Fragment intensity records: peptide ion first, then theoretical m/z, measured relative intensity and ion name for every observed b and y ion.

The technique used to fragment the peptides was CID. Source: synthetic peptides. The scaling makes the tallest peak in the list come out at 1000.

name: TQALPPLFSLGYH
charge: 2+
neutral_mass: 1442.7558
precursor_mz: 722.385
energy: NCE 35
ms2:
  - {mass: 230.114, relInt: 10, ion: "b2"}
  - {mass: 301.151, relInt: 40, ion: "b3"}
  - {mass: 414.235, relInt: 210, ion: "b4"}
  - {mass: 511.287, relInt: 10, ion: "b5"}
  - {mass: 515.771, relInt: 130, ion: "y9++"}
  - {mass: 572.313, relInt: 30, ion: "y10++"}
  - {mass: 576.278, relInt: 20, ion: "y5"}
  - {mass: 608.340, relInt: 20, ion: "b6"}
  - {mass: 868.493, relInt: 20, ion: "b8"}
  - {mass: 933.483, relInt: 40, ion: "y8"}
  - {mass: 1030.536, relInt: 1000, ion: "y9"}
  - {mass: 1143.620, relInt: 50, ion: "y10"}

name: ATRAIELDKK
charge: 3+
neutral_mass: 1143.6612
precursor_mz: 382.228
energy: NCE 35
ms2:
  - {mass: 138.108, relInt: 192, ion: "y2++"}
  - {mass: 147.113, relInt: 135, ion: "y1"}
  - {mass: 173.092, relInt: 77, ion: "b2"}
  - {mass: 200.619, relInt: 38, ion: "b4++"}
  - {mass: 252.163, relInt: 500, ion: "y4++"}
  - {mass: 257.161, relInt: 269, ion: "b5++"}
  - {mass: 275.208, relInt: 1000, ion: "y2"}
  - {mass: 316.684, relInt: 192, ion: "y5++"}
  - {mass: 321.682, relInt: 231, ion: "b6++"}
  - {mass: 329.193, relInt: 135, ion: "b3"}
  - {mass: 373.226, relInt: 250, ion: "y6++"}
  - {mass: 390.235, relInt: 346, ion: "y3"}
  - {mass: 400.230, relInt: 308, ion: "b4"}
  - {mass: 408.745, relInt: 58, ion: "y7++"}
  - {mass: 435.738, relInt: 904, ion: "b8++"}
  - {mass: 486.795, relInt: 635, ion: "y8++"}
  - {mass: 499.785, relInt: 96, ion: "b9++"}
  - {mass: 503.319, relInt: 942, ion: "y4"}
  - {mass: 513.314, relInt: 711, ion: "b5"}
  - {mass: 537.319, relInt: 385, ion: "y9++"}
  - {mass: 632.361, relInt: 461, ion: "y5"}
  - {mass: 642.357, relInt: 635, ion: "b6"}
  - {mass: 755.441, relInt: 38, ion: "b7"}
  - {mass: 870.468, relInt: 269, ion: "b8"}

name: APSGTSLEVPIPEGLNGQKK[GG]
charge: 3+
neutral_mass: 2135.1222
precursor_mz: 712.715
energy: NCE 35
ms2:
  - {mass: 261.156, relInt: 50, ion: "y1"}
  - {mass: 313.151, relInt: 10, ion: "b4"}
  - {mass: 389.251, relInt: 30, ion: "y2"}
  - {mass: 401.233, relInt: 20, ion: "y6++"}
  - {mass: 414.198, relInt: 10, ion: "b5"}
  - {mass: 429.743, relInt: 40, ion: "y7++"}
  - {mass: 494.265, relInt: 50, ion: "y8++"}
  - {mass: 501.230, relInt: 20, ion: "b6"}
  - {mass: 517.309, relInt: 40, ion: "y3"}
  - {mass: 542.791, relInt: 1000, ion: "y9++"}
  - {mass: 574.331, relInt: 110, ion: "y4"}
  - {mass: 599.333, relInt: 50, ion: "y10++"}
  - {mass: 614.314, relInt: 30, ion: "b7"}
  - {mass: 647.859, relInt: 220, ion: "y11++"}
  - {mass: 688.374, relInt: 160, ion: "y5"}
  - {mass: 697.394, relInt: 60, ion: "y12++"}
  - {mass: 743.357, relInt: 60, ion: "b8"}
  - {mass: 761.915, relInt: 40, ion: "y13++"}
  - {mass: 801.458, relInt: 50, ion: "y6"}
  - {mass: 818.457, relInt: 50, ion: "y14++"}
  - {mass: 842.425, relInt: 230, ion: "b9"}
  - {mass: 858.479, relInt: 90, ion: "y7"}
  - {mass: 861.973, relInt: 40, ion: "y15++"}
  - {mass: 912.497, relInt: 30, ion: "y16++"}
  - {mass: 938.494, relInt: 30, ion: "b19++"}
  - {mass: 939.478, relInt: 30, ion: "b10"}
  - {mass: 941.007, relInt: 40, ion: "y17++"}
  - {mass: 984.523, relInt: 100, ion: "y18++"}
  - {mass: 987.522, relInt: 30, ion: "y8"}
  - {mass: 1052.562, relInt: 340, ion: "b11"}
  - {mass: 1084.575, relInt: 180, ion: "y9"}
  - {mass: 1278.658, relInt: 20, ion: "b13"}
  - {mass: 1335.679, relInt: 20, ion: "b14"}

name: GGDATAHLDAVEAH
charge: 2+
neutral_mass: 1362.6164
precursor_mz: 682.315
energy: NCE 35
ms2:
  - {mass: 227.114, relInt: 169, ion: "y2"}
  - {mass: 230.077, relInt: 34, ion: "b3"}
  - {mass: 356.156, relInt: 186, ion: "y3"}
  - {mass: 419.688, relInt: 34, ion: "b9++"}
  - {mass: 446.220, relInt: 322, ion: "y8++"}
  - {mass: 455.225, relInt: 186, ion: "y4"}
  - {mass: 473.199, relInt: 85, ion: "b6"}
  - {mass: 481.738, relInt: 51, ion: "y9++"}
  - {mass: 526.262, relInt: 220, ion: "y5"}
  - {mass: 532.262, relInt: 119, ion: "y10++"}
  - {mass: 567.781, relInt: 610, ion: "y11++"}
  - {mass: 569.262, relInt: 68, ion: "b12++"}
  - {mass: 604.781, relInt: 136, ion: "b13++"}
  - {mass: 610.258, relInt: 271, ion: "b7"}
  - {mass: 625.294, relInt: 288, ion: "y12++"}
  - {mass: 641.289, relInt: 356, ion: "y6"}
  - {mass: 653.805, relInt: 271, ion: "y13++"}
  - {mass: 723.342, relInt: 237, ion: "b8"}
  - {mass: 754.373, relInt: 305, ion: "y7"}
  - {mass: 838.369, relInt: 390, ion: "b9"}
  - {mass: 891.432, relInt: 525, ion: "y8"}
  - {mass: 909.406, relInt: 169, ion: "b10"}
  - {mass: 962.469, relInt: 254, ion: "y9"}
  - {mass: 1008.474, relInt: 390, ion: "b11"}
  - {mass: 1063.517, relInt: 119, ion: "y10"}
  - {mass: 1137.517, relInt: 576, ion: "b12"}
  - {mass: 1208.554, relInt: 1000, ion: "b13"}

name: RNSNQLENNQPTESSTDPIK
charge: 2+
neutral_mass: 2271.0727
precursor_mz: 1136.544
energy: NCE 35
ms2:
  - {mass: 357.250, relInt: 475, ion: "y3"}
  - {mass: 358.183, relInt: 91, ion: "b3"}
  - {mass: 472.226, relInt: 61, ion: "b4"}
  - {mass: 573.324, relInt: 40, ion: "y5"}
  - {mass: 600.285, relInt: 71, ion: "b5"}
  - {mass: 660.356, relInt: 61, ion: "y6"}
  - {mass: 713.369, relInt: 121, ion: "b6"}
  - {mass: 715.842, relInt: 20, ion: "y13++"}
  - {mass: 747.388, relInt: 293, ion: "y7"}
  - {mass: 780.363, relInt: 10, ion: "y14++"}
  - {mass: 842.411, relInt: 323, ion: "b7"}
  - {mass: 850.385, relInt: 30, ion: "b15++"}
  - {mass: 876.431, relInt: 51, ion: "y8"}
  - {mass: 956.454, relInt: 202, ion: "b8"}
  - {mass: 957.956, relInt: 101, ion: "y17++"}
  - {mass: 958.422, relInt: 71, ion: "b17++"}
  - {mass: 977.479, relInt: 40, ion: "y9"}
  - {mass: 1058.493, relInt: 30, ion: "y19++"}
  - {mass: 1063.491, relInt: 101, ion: "b19++"}
  - {mass: 1070.497, relInt: 212, ion: "b9"}
  - {mass: 1074.531, relInt: 545, ion: "y10"}
  - {mass: 1198.556, relInt: 697, ion: "b10"}
  - {mass: 1202.590, relInt: 20, ion: "y11"}
  - {mass: 1295.609, relInt: 30, ion: "b11"}
  - {mass: 1316.633, relInt: 71, ion: "y12"}
  - {mass: 1396.656, relInt: 81, ion: "b12"}
  - {mass: 1430.676, relInt: 242, ion: "y13"}
  - {mass: 1525.699, relInt: 273, ion: "b13"}
  - {mass: 1559.718, relInt: 40, ion: "y14"}
  - {mass: 1612.731, relInt: 81, ion: "b14"}
  - {mass: 1672.802, relInt: 10, ion: "y15"}
  - {mass: 1699.763, relInt: 40, ion: "b15"}
  - {mass: 1800.811, relInt: 30, ion: "b16"}
  - {mass: 1915.838, relInt: 1000, ion: "b17"}

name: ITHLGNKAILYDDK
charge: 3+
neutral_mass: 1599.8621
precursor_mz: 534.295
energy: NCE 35
ms2:
  - {mass: 215.139, relInt: 50, ion: "b2"}
  - {mass: 262.140, relInt: 400, ion: "y2"}
  - {mass: 327.161, relInt: 30, ion: "y5++"}
  - {mass: 352.198, relInt: 100, ion: "b3"}
  - {mass: 377.167, relInt: 40, ion: "y3"}
  - {mass: 382.724, relInt: 90, ion: "b7++"}
  - {mass: 383.703, relInt: 20, ion: "y6++"}
  - {mass: 418.243, relInt: 290, ion: "b8++"}
  - {mass: 419.221, relInt: 20, ion: "y7++"}
  - {mass: 465.282, relInt: 140, ion: "b4"}
  - {mass: 474.785, relInt: 320, ion: "b9++"}
  - {mass: 483.269, relInt: 20, ion: "y8++"}
  - {mass: 522.303, relInt: 190, ion: "b5"}
  - {mass: 540.230, relInt: 110, ion: "y4"}
  - {mass: 568.801, relInt: 290, ion: "y10++"}
  - {mass: 612.859, relInt: 50, ion: "b11++"}
  - {mass: 625.343, relInt: 270, ion: "y11++"}
  - {mass: 636.346, relInt: 50, ion: "b6"}
  - {mass: 653.314, relInt: 470, ion: "y5"}
  - {mass: 670.372, relInt: 1000, ion: "b12++"}
  - {mass: 693.872, relInt: 420, ion: "y12++"}
  - {mass: 727.886, relInt: 120, ion: "b13++"}
  - {mass: 744.396, relInt: 190, ion: "y13++"}
  - {mass: 764.441, relInt: 90, ion: "b7"}
  - {mass: 766.398, relInt: 240, ion: "y6"}
  - {mass: 835.478, relInt: 80, ion: "b8"}
  - {mass: 837.435, relInt: 100, ion: "y7"}
  - {mass: 948.562, relInt: 80, ion: "b9"}
  - {mass: 1061.647, relInt: 10, ion: "b10"}